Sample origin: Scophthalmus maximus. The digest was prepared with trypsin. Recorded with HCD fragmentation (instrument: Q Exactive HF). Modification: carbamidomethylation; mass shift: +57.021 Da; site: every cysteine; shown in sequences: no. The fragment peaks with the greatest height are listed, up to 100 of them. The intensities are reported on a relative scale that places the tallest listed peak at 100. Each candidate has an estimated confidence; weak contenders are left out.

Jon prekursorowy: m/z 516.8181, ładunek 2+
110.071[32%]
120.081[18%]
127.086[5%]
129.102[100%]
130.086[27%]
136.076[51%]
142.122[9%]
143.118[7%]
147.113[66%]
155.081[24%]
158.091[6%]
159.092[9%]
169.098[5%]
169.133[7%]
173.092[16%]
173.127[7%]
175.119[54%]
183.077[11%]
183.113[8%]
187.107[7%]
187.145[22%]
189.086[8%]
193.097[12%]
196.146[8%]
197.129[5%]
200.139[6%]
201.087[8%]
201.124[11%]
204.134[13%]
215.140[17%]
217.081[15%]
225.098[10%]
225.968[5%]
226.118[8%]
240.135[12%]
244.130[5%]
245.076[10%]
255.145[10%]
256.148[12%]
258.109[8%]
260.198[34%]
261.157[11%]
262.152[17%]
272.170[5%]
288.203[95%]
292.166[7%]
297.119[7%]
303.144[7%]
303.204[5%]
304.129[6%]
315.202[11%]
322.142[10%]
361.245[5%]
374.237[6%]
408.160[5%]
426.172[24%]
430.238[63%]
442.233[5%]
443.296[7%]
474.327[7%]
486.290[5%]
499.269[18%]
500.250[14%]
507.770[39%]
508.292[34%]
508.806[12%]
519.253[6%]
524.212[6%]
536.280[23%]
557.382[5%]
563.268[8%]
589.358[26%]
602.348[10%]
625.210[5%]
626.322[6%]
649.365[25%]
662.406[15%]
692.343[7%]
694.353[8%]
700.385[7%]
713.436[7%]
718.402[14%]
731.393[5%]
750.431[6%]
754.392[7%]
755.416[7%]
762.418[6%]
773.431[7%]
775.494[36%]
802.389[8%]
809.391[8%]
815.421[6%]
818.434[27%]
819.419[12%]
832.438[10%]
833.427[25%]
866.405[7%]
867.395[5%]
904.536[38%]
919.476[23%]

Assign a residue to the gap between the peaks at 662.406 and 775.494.
The observed gap, 113.088, agrees with the residue mass of leucine or isoleucine (L/I), 113.084.

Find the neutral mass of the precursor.
Multiplying (m/z − 1.00728) by 2 gives a neutral mass of 1031.622 Da.

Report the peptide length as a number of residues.
Length: 9 residues.

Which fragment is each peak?
m/z 129.10: y1-H2O
m/z 147.11: y1
m/z 904.54: y8
m/z 775.49: y7
m/z 260.20: y2
m/z 130.09: y1-NH3
m/z 662.41: y6
m/z 240.14: b2-H2O
m/z 773.43: b7
m/z 361.25: y3

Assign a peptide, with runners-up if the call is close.
KELSITTIK, near certain

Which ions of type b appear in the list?
b7.

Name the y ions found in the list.
y1, y2, y3, y6, y7 and y8.